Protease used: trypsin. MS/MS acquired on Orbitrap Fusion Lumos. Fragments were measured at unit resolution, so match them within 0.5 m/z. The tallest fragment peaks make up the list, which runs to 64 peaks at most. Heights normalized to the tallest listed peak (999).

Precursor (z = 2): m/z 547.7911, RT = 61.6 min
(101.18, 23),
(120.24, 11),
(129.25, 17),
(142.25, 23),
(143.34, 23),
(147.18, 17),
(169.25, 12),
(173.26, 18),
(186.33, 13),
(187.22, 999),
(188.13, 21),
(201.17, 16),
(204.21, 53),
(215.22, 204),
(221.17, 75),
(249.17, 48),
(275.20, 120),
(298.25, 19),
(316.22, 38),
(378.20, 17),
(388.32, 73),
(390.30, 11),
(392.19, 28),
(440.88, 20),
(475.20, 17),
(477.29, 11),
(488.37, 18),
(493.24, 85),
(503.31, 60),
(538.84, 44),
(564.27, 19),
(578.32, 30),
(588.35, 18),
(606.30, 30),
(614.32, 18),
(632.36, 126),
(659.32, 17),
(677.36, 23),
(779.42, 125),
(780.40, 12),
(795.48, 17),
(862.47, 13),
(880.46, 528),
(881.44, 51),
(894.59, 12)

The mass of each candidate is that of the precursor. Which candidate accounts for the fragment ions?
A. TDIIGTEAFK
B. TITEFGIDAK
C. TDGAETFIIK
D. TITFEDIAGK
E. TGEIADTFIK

(D)

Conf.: high, 99%
Peak labels: 187.22 a2, 880.46 y8, 215.22 b2, 632.36 y6, 779.42 y7, 275.20 y3, 388.32 y4, 503.31 y5, 204.21 y2, 881.44 y8 iso1, 538.84 precursor-18^2+, 316.22 b3, 440.88 y8^2+, 147.18 y1, 780.40 y7 iso1